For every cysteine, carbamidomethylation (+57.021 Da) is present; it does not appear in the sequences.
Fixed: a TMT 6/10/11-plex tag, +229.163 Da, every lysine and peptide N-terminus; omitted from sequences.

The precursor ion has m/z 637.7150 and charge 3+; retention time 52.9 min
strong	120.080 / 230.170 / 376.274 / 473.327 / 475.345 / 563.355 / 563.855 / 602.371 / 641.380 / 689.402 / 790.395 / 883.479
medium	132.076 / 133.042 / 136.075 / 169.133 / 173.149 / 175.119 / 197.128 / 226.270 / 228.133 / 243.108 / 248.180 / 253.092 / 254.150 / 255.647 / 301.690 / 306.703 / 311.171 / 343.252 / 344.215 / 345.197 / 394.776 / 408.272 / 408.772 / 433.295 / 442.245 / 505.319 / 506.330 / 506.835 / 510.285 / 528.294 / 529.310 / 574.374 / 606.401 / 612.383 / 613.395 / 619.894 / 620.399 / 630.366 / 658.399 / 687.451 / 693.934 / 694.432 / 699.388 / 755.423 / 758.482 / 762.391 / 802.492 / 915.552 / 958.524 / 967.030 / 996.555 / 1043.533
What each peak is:
  376.274 y1
  505.319 y2
  602.371 y3
  301.690 y3 2+
  689.402 y4
  802.492 y5
  344.215 b1
  528.294 b3
  641.380 b4
  755.423 b5
  883.479 b6
  996.555 b7
  510.285 b3-H2O
  230.170 whole tag
Peptide call: NPSINQILLSPEK
Confidence: 0.99
Runners-up: n/a
Molecular formula: C80[13C]8H149N19[15N]2O25; Calculated mass: 1910.1243 Da; Matched intensity: 38%; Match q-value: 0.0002; Protein match: Proteasome activator complex subunit 4 (PSME4, Q14997); Protein's organism: Homo sapiens; Precursor neutral mass: 1910.123 Da; Order not shown by the fragments: P2-S3

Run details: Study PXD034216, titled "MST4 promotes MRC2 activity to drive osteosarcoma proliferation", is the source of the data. The sample derives from Homo sapiens. The sample: strain: SaOS-2; material: osteosarcoma cells; tmt mix: MST4 overexpression and empty vector control, three replicates each. The protein sample was treated with trypsin for digestion. Instrument: Orbitrap Fusion; fragmentation: HCD.